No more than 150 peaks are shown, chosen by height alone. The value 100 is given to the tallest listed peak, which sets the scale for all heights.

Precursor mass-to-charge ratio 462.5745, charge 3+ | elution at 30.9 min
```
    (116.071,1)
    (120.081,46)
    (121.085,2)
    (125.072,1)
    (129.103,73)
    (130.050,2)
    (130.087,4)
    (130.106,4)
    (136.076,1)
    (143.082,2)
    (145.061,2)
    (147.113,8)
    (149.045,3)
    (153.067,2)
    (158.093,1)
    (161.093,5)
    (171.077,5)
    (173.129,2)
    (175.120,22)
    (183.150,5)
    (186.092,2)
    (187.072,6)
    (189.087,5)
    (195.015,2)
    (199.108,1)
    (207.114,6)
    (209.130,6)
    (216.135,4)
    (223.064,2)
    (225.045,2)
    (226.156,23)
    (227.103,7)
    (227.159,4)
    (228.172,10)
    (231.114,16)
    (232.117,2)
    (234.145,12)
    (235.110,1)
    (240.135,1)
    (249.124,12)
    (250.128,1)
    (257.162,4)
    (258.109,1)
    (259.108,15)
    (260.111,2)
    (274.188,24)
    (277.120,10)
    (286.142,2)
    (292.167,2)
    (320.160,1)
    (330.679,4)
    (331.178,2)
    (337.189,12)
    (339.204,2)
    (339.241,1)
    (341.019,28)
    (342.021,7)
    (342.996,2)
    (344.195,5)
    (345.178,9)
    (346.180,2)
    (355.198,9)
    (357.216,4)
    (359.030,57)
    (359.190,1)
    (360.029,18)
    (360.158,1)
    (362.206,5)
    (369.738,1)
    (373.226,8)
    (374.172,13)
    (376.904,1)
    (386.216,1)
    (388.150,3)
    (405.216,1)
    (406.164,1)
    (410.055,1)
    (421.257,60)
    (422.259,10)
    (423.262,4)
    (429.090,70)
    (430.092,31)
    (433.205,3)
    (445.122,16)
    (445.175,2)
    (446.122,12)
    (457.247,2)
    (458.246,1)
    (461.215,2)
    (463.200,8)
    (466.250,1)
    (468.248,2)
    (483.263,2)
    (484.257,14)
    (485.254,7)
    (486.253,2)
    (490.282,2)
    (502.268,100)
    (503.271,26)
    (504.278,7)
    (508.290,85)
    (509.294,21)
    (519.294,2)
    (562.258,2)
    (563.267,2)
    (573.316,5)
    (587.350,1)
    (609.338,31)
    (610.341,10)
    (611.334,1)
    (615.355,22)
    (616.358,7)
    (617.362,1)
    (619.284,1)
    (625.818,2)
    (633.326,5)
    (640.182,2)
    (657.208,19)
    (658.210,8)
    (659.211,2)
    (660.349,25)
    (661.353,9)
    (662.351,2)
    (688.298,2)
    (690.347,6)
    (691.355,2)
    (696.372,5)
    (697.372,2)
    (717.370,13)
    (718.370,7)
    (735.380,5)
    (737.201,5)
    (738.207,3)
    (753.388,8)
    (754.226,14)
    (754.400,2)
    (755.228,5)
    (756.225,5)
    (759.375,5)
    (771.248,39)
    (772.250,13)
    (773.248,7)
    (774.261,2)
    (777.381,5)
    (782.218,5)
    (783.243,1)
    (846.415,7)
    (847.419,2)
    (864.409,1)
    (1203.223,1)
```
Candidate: VKQ[Deamidated]FEGSTSFVR, almost certain
Molecular formula: C62H96N16O20 | Matched intensity: 28% | Bonds covered: 9 of 11 | Measured neutral mass: 1384.702 Da | Residues whose order the peaks leave open: V1-K2, F4-E5
Peak labels:
175.120: y1
274.188: y2
421.257: y3
508.290: y4
609.338: y5
696.372: y6
753.388: y7
228.172: b2
357.216: b3
633.326: b5
690.347: b6
777.381: b7
158.093: y1-17
257.162: y2-17
490.282: y4-18
735.380: y7-18
433.205: y8-17^2
339.204: b3-18
759.375: b7-18
662.351: a6
388.150: int. Q[Deamidated]FE-18
405.216: int. KQ[Deamidated]F
406.164: int. Q[Deamidated]FE
120.081: immonium F
121.085: immonium F+i
422.259: y3+i
423.262: y3+2i
509.294: y4+i
610.341: y5+i
691.355: b6+i
697.372: y6+i

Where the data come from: The sample is from Homo sapiens. The protease used was trypsin. MS2 fragmentation method: HCD.